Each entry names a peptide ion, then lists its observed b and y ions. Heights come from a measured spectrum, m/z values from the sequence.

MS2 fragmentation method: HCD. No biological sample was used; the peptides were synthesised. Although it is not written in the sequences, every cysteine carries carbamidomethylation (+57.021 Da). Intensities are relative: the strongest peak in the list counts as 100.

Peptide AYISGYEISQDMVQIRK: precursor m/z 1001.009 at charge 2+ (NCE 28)
(235.108, 46) = b2,
(303.214, 23) = y2,
(348.192, 15) = b3,
(416.298, 15) = y3,
(435.224, 15) = b4,
(544.357, 38) = y4,
(643.425, 15) = y5,
(655.309, 15) = b6,
(755.390, 15) = y12++,
(774.465, 31) = y6,
(783.901, 23) = y13++,
(784.351, 31) = b7,
(827.417, 62) = y14++,
(883.959, 46) = y15++,
(889.492, 23) = y7,
(897.435, 15) = b8,
(965.491, 8) = y16++,
(1017.551, 23) = y8,
(1104.583, 100) = y9,
(1217.667, 38) = y10,
(1346.710, 38) = y11,
(1566.794, 15) = y13,
(1653.827, 15) = y14

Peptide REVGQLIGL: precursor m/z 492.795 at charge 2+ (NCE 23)
(132.102, 11) = y1,
(189.123, 57) = y2,
(285.653, 5) = b5++,
(286.151, 2) = b2,
(302.207, 14) = y3,
(342.195, 27) = b6++,
(398.737, 15) = b7++,
(415.292, 3) = y4,
(427.248, 9) = b8++,
(570.299, 31) = b5,
(683.383, 100) = b6,
(796.468, 67) = b7,
(853.489, 17) = b8

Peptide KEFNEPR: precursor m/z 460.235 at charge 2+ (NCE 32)
(175.119, 8) = y1,
(258.145, 5) = b2,
(272.172, 81) = y2,
(401.214, 4) = y3,
(515.257, 20) = y4,
(648.299, 5) = b5,
(662.326, 85) = y5,
(791.368, 100) = y6